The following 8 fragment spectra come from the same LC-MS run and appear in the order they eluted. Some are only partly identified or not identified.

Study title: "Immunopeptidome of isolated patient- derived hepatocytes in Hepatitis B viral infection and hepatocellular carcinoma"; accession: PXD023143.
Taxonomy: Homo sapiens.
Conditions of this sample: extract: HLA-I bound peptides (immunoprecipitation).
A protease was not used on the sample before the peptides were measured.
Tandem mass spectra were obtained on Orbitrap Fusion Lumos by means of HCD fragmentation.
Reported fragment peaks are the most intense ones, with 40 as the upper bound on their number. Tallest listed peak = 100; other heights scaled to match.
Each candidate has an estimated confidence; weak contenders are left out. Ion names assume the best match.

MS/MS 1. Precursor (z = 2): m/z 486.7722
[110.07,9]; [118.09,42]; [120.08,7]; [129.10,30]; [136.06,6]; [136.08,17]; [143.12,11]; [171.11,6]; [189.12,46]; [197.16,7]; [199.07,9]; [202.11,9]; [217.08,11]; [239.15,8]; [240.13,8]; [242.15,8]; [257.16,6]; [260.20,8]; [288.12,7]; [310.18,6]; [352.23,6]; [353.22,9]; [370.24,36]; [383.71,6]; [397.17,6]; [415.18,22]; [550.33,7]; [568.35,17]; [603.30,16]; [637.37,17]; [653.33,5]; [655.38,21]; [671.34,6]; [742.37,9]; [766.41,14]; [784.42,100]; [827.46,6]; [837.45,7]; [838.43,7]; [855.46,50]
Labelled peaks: 118.09 is y1 +V, 189.12 is y2 +A, 603.30 is y6, 257.16 is b2 +KQ, 370.24 is b3 +L, 568.35 is b5 +PT, 655.38 is b6 +S, 784.42 is b7 +E, 855.46 is b8 +A, 171.11 is y2-H2O, 239.15 is b2-H2O, 240.13 is b2-NH3, 352.23 is b3-H2O, 353.22 is b3-NH3, 550.33 is b5-H2O, 637.37 is b6-H2O, 766.41 is b7-H2O, 383.71 is b7-H2O^2, 837.45 is b8-H2O, 838.43 is b8-NH3, 827.46 is a8, 199.07 is int(SE-H2O), 217.08 is int(SE), 242.15 is int(QL), 288.12 is int(SEA), 415.18 is int(PTSE)
Top candidate: KQLPTSEAV (99%)
Calculated monoisotopic mass: 971.5288 Da; Measured neutral mass: 971.530 Da; Order not shown by the fragments: K1-Q2, P4-T5

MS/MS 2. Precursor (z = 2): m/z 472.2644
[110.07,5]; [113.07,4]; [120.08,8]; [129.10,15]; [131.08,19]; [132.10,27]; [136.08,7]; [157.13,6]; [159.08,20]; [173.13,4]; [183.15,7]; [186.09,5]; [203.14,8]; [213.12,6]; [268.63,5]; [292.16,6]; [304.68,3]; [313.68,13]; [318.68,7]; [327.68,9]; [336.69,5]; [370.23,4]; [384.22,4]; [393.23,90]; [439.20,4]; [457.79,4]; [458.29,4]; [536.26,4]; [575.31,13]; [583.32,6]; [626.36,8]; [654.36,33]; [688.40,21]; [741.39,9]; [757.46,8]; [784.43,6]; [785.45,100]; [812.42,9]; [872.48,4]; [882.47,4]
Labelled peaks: 132.10 is y1 +L, 203.14 is y2 +A, 575.31 is y5 +RES, 688.40 is y6 +L, 785.45 is y7 +P, 393.23 is y7^2, 872.48 is y8 +S, 159.08 is b2 +AS, 654.36 is b6, 327.68 is b6^2, 741.39 is b7 +S, 812.42 is b8 +A, 384.22 is y7-H2O^2, 318.68 is b6-H2O^2, 131.08 is a2, 626.36 is a6, 784.43 is a8, 583.32 is int(PLRES)
Top candidate: ASPLRESAL (99%)
Calculated monoisotopic mass: 942.5134 Da; Measured neutral mass: 942.514 Da; Order not shown by the fragments: R5-E6

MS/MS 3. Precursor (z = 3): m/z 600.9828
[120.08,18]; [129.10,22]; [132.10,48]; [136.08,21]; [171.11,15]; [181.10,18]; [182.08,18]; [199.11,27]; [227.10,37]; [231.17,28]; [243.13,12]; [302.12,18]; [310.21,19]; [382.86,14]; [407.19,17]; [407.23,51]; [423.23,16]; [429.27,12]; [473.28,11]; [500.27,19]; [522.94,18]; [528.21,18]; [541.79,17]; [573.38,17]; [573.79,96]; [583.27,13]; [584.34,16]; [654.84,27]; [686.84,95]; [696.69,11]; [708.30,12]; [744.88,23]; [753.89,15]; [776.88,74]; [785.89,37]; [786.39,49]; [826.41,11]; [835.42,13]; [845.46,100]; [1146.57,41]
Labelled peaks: 132.10 is y1 +L, 231.17 is y2 +V, 429.27 is y4 +PT, 171.11 is b2 +LG, 845.46 is b8, 423.23 is b8^2, 500.27 is b10^2 +PG, 1146.57 is b11 +M(ox), 573.79 is b11^2, 686.84 is b13^2 +PE, 785.89 is b15^2 +PT, 835.42 is b16^2 +V, 776.88 is b15-H2O^2, 826.41 is b16-H2O^2, 181.10 is int(PT-H2O), 199.11 is int(PT), 227.10 is int(PE), 302.12 is int(PGM(ox)), 528.21 is int(PGM(ox)PE), 120.08 is imm(F), 786.39 is b15^2 13C
Top candidate: LGFKRGADPGM(ox)PEPTVL (90%)
Calculated monoisotopic mass: 1799.9240 Da; Measured neutral mass: 1799.927 Da; Order not shown by the fragments: L1-G2, F3-D8, P9-G10, P12-E13, P14-T15

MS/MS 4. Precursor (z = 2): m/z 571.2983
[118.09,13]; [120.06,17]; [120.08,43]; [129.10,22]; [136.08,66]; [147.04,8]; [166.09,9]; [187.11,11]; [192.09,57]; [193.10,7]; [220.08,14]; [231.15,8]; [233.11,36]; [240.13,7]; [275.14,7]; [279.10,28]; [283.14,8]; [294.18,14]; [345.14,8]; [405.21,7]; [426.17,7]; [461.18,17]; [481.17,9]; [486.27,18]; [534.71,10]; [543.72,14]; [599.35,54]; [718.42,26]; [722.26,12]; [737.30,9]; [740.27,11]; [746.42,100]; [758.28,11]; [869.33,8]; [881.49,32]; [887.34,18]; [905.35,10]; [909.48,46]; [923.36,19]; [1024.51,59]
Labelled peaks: 118.09 is y1 +V, 233.11 is y2 +D, 486.27 is b4, 599.35 is b5 +L, 746.42 is b6 +F, 909.48 is b7 +Y, 1024.51 is b8 +D, 718.42 is a6, 881.49 is a7, 279.10 is int(YD), 426.17 is int(FYD), 120.08 is imm(F), 136.08 is imm(Y)
Top candidate: RTVELFYDV (99%)
Calculated monoisotopic mass: 1140.5815 Da; Measured neutral mass: 1140.582 Da; Order not shown by the fragments: R1-E4

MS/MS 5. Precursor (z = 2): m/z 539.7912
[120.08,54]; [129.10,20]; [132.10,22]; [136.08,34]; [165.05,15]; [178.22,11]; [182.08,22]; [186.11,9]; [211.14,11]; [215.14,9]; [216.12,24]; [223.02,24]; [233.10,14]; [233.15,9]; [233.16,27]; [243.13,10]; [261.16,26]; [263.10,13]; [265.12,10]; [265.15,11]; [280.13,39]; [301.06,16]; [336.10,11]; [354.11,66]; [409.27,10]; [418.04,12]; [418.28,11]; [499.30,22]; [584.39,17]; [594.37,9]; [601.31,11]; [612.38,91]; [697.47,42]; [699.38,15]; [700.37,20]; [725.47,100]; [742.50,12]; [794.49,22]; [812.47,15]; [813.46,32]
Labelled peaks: 354.11 is y3 +MM(ox)G, 499.30 is b4, 612.38 is b5 +I, 725.47 is b6 +L, 336.10 is y3-H2O, 594.37 is b5-H2O, 584.39 is a5, 697.47 is a6
Top candidate: IQRTILMM(ox)G (45%); IQRTILM(ox)MG (40%)
Measured neutral mass: 1077.568 Da

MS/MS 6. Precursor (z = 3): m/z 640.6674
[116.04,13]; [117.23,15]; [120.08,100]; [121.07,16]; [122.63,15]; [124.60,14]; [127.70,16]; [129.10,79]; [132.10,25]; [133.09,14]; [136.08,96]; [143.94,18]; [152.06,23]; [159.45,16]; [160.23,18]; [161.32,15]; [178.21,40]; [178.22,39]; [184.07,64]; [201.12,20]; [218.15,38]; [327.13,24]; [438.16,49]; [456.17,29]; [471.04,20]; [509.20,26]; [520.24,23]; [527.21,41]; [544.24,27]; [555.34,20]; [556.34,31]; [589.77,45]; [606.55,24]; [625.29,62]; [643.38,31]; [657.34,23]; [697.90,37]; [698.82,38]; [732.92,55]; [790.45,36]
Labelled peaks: 218.15 is y2 +KA, 556.34 is y5 +PLQ, 643.38 is y6 +S, 790.45 is y7 +F, 732.92 is y13^2, 327.13 is b3 +(pyro)-QNT, 456.17 is b4 +E, 527.21 is b5 +A, 201.12 is y2-NH3, 438.16 is b4-H2O, 509.20 is b5-H2O, 120.08 is imm(F)
Top candidate: (pyro)-QNTEALQSKFFSPLQKA (90%)
Calculated monoisotopic mass: 1918.9789 Da; Measured neutral mass: 1918.980 Da; Order not shown by the fragments: Q1-T3, L6-F10, P13-Q15, K16-A17

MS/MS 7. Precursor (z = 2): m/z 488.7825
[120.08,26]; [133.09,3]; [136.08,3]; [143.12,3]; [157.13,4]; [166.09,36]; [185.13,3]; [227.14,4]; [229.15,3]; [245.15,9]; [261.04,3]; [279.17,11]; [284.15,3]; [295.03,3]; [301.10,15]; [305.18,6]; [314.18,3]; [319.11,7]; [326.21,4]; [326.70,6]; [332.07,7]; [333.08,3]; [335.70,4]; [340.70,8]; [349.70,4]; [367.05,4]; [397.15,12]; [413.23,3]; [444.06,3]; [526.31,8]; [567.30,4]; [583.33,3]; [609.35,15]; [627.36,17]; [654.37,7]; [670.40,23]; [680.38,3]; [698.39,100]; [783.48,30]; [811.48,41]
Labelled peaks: 166.09 is y1 +F, 279.17 is y2 +L, 413.23 is b4, 526.31 is b5 +L, 627.36 is b6 +T, 314.18 is b6^2, 698.39 is b7 +A, 349.70 is b7^2, 811.48 is b8 +L, 609.35 is b6-H2O, 305.18 is b6-H2O^2, 680.38 is b7-H2O, 340.70 is b7-H2O^2, 670.40 is a7, 783.48 is a8, 157.13 is int(AL-CO), 185.13 is int(AL), 120.08 is imm(F)
Top candidate: ARNALTALF (99%)
Calculated monoisotopic mass: 975.5502 Da; Measured neutral mass: 975.550 Da; Order not shown by the fragments: A1-A4

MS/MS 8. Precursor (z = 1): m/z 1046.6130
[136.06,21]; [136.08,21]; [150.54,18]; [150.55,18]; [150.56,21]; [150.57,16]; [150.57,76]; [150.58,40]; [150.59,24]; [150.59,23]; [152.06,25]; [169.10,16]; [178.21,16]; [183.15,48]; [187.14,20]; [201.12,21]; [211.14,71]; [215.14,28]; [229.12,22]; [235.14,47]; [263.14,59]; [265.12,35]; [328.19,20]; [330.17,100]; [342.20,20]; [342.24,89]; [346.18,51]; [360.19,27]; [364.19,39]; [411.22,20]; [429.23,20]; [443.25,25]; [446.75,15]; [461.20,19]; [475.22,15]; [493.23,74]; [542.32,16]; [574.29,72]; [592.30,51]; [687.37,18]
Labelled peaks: 342.24 is y3 +PLL, 263.14 is b2 +VY, 364.19 is b3 +T, 592.30 is b5 +LD, 574.29 is b5-H2O, 687.37 is b6-H2O, 235.14 is a2, 330.17 is int(TLD), 342.20 is int(LDI), 443.25 is int(TLDI), 493.23 is int(YTLD), 136.08 is imm(Y)
Top candidate: VYTLDIPLL (99%)
Calculated monoisotopic mass: 1045.6059 Da; Measured neutral mass: 1045.606 Da; Order not shown by the fragments: V1-Y2, L4-D5, P7-L9